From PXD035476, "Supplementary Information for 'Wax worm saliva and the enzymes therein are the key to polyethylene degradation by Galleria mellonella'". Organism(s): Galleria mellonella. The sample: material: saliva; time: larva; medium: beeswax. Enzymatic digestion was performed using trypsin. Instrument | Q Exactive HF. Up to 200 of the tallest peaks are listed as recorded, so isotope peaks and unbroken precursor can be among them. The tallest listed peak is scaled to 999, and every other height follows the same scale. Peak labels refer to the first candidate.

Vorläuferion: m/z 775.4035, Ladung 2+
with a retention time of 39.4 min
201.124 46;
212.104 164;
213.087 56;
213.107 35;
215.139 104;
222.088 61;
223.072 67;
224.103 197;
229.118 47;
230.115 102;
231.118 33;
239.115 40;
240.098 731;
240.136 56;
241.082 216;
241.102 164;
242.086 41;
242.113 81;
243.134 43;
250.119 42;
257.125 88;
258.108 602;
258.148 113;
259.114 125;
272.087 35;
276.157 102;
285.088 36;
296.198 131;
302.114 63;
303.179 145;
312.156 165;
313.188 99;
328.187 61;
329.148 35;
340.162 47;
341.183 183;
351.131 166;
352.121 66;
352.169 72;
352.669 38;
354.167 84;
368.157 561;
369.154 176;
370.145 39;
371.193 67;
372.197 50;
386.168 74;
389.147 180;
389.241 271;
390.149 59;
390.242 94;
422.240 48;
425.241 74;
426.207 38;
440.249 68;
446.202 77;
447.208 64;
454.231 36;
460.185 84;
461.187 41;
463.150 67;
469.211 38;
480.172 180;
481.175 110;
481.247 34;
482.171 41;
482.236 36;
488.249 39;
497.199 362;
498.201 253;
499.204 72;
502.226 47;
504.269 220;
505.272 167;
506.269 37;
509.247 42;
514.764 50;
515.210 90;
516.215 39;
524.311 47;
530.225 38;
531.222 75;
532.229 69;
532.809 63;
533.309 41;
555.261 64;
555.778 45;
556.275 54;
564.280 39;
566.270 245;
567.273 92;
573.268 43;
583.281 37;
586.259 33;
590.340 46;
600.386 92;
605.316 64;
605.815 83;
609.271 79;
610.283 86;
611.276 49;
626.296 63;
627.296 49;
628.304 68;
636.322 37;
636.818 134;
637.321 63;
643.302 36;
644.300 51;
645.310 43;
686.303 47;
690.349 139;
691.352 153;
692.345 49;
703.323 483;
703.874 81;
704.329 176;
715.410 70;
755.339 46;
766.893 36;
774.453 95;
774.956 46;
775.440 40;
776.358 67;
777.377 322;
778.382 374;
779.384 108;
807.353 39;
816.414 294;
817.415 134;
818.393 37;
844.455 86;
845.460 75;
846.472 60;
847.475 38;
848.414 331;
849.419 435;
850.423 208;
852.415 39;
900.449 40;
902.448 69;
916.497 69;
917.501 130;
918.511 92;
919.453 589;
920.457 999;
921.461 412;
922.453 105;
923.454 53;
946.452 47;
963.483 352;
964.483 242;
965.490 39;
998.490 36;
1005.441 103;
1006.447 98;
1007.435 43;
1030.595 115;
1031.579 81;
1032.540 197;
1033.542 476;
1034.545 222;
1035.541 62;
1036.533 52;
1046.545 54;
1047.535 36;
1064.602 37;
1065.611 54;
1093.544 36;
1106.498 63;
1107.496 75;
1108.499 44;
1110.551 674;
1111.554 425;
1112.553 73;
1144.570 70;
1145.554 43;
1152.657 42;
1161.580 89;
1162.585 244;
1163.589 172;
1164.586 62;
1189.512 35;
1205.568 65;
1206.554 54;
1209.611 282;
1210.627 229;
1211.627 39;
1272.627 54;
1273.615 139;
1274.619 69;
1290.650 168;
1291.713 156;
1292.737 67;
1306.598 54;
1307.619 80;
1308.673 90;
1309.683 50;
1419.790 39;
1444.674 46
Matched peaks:
  509.25 y4
  566.27 y5 +G
  703.32 y6 +H
  816.41 y7 +I
  963.48 y8 +F
  482.24 y8^2+
  1110.55 y9 +F
  555.78 y9^2+
  1209.61 y10 +V
  605.32 y10^2+
  1308.67 y11 +V
  242.11 b3 +GSP
  341.18 b4 +V
  440.25 b5 +V
  686.30 y6-17
  946.45 y8-17
  1093.54 y9-17
  224.10 b3-18
  422.24 b5-18
  313.19 a4
  766.89 parent-17^2+
  556.28 y9^2+ M+1
  567.27 y5 M+1
  605.82 y10^2+ M+1
  704.33 y6 M+1
  817.42 y7 M+1
  964.48 y8 M+1
  965.49 y8 M+2
  1111.55 y9 M+1
  1112.55 y9 M+2
  1309.68 y11 M+1
Best candidate: GSPVVFFIHGGNYR (almost certain, 99%)
PTMs: none; Molecular formula: C73H104N20O18; Calculated monoisotopic mass: 1548.7837 Da; Precursor mass error: +5.6 ppm; Protein: Carboxylesterase 5A isoform X1 (LOC113518862, A0A6J1WV80); Protein's organism: Galleria mellonella; Order not shown by the fragments: G1-P3, G11-R14
Probably mixed in: EQQEIAASWDLEK (2+), giving b2 258.11, y2 276.16, b3 386.17, y3 389.24, y4 504.27, b4 515.21, y5 690.35, y6 777.38, y7 848.41, y8 919.45, y9 1032.54, y10 1161.58